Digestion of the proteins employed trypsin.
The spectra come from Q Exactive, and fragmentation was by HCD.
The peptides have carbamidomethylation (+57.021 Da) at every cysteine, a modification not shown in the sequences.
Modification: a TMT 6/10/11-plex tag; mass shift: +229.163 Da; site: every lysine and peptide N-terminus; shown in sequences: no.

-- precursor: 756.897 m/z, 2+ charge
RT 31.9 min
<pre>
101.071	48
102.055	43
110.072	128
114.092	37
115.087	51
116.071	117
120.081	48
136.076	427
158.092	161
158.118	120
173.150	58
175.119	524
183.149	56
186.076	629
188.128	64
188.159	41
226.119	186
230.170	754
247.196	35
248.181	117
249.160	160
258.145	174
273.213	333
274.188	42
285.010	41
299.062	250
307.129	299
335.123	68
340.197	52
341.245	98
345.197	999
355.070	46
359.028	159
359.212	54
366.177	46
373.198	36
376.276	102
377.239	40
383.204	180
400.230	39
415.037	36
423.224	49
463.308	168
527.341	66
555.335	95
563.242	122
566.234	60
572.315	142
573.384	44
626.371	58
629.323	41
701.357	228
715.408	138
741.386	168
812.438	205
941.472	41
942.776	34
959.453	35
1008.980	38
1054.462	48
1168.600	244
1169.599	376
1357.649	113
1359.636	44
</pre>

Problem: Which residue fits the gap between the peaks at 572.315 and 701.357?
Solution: Gap of 129.042 observed, consistent with residue mass 129.043 for glutamate (E).

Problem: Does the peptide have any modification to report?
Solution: The answer is no.

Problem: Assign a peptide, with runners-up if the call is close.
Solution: DPLAADETAPQR (prob. 0.99)

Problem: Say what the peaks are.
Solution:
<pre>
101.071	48 [Q immonium]
102.055	43 [E immonium]
110.072	128 [?]
114.092	37 [?]
115.087	51 [?]
116.071	117 [?]
120.081	48 [?]
136.076	427 [?]
158.092	161 [y(1)-NH3]
158.118	120 [?]
173.150	58 [?]
175.119	524 [y(1)]
183.149	56 [?]
186.076	629 [?]
188.128	64 [?]
188.159	41 [?]
226.119	186 [?]
230.170	754 [intact tag]
247.196	35 [?]
248.181	117 [?]
249.160	160 [?]
258.145	174 [?]
273.213	333 [?]
274.188	42 [?]
285.010	41 [?]
299.062	250 [?]
307.129	299 [?]
335.123	68 [?]
340.197	52 [?]
341.245	98 [?]
345.197	999 [b(1)]
355.070	46 [?]
359.028	159 [?]
359.212	54 [?]
366.177	46 [?]
373.198	36 [?]
376.276	102 [?]
377.239	40 [?]
383.204	180 [y(3)-NH3]
400.230	39 [y(3)]
415.037	36 [?]
423.224	49 [?]
463.308	168 [?]
527.341	66 [a(3)]
555.335	95 [b(3)]
563.242	122 [?]
566.234	60 [?]
572.315	142 [y(5)]
573.384	44 [?]
626.371	58 [b(4)]
629.323	41 [?]
701.357	228 [y(6)]
715.408	138 [?]
741.386	168 [?]
812.438	205 [b(6)]
941.472	41 [b(7)]
942.776	34 [?]
959.453	35 [?]
1008.980	38 [?]
1054.462	48 [?]
1168.600	244 [y(11)]
1169.599	376 [?]
1357.649	113 [?]
1359.636	44 [?]
</pre>

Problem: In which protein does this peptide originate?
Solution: Protein LTV1 homolog (Ltv1, Q6NSQ7), residues 27 to 38.

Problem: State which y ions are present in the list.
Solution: y1, y3, y5, y6 and y11.

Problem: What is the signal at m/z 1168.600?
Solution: The ion y(11) accounts for m/z 1168.600: the last 11 residues (PLAADETAPQR), charge 1+.